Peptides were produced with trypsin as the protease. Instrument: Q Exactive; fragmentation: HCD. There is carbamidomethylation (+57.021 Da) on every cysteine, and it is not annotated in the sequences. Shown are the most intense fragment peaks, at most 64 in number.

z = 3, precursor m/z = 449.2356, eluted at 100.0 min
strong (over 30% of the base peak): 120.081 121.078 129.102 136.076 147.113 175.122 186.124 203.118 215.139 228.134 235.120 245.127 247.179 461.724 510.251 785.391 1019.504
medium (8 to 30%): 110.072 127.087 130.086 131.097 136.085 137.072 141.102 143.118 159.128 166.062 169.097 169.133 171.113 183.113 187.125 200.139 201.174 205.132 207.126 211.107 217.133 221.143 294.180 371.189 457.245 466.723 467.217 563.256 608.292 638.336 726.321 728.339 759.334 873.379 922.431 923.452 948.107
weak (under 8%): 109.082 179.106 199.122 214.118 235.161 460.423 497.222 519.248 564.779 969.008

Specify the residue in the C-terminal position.
The residue is lysine (K).

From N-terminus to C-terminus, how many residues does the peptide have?
A total of 11 residues.

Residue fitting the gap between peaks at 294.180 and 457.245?
gap=163.065; residue=tyrosine (Y); residue mass=163.063

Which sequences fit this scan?
INVPHDNVYFK 99%

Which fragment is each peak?
110.072: immonium H; 120.081: immonium F; 129.102: y1-H2O; 130.086: y1-NH3; 136.076: immonium Y; 147.113: y1; 200.139: a2; 211.107: b2-NH3; 228.134: b2; 294.180: y2; 457.245: y3; 461.724: y7++; 510.251: y8++; 563.256: int PHDNV; 608.292: y10-NH3++; 726.321: int PHDNVY; 785.391: y6; 922.431: y7; 1019.504: y8

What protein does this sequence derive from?
Pectinesterase (LOC112277422, A0A2K1IDP0), residues 115 to 125.

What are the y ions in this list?
y1, y2, y3, y6, y7 and y8.